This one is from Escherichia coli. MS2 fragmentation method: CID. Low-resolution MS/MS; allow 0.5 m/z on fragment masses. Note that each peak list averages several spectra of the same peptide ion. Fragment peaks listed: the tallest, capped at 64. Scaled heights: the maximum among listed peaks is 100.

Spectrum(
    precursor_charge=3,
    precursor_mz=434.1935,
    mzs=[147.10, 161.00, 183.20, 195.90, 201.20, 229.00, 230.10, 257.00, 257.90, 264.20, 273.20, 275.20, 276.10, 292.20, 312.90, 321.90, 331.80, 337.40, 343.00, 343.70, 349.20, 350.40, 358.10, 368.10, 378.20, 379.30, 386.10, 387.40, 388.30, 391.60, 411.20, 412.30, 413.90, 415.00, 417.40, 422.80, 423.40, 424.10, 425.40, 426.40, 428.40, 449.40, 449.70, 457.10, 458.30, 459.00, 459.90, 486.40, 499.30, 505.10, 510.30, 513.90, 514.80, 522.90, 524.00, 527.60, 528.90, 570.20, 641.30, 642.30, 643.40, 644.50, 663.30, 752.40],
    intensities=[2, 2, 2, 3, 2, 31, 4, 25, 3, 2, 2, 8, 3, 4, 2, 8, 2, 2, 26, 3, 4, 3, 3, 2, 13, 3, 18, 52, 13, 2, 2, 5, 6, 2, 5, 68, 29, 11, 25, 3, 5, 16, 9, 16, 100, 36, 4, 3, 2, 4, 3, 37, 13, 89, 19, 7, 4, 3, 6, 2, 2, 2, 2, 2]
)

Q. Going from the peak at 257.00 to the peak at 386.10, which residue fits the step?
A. Observed difference: 129.10. Matching residue: glutamate (E). Residue mass: 129.04.

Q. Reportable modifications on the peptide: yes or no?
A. Yes, it carries cyclised carbamidomethylation on C1.

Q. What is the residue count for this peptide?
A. It contains 11 residues.

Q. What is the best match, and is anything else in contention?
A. C[Pyro-carbamidomethyl]LEAAMDHDKK [0.99]

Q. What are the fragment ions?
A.
- y8^2, 458.30
- y9^2, 522.90
- y7^2, 422.80
- y6^2, 387.40
- b9^2, 513.90
- a2, 229.00
- b2, 257.00
- b3, 386.10
- b4, 457.10
- y8-H2O^2, 449.40
- y6-H2O^2, 378.20
- y2, 275.20
- y5^2, 321.90
- a3, 358.10
- b3-H2O, 368.10
- y1, 147.10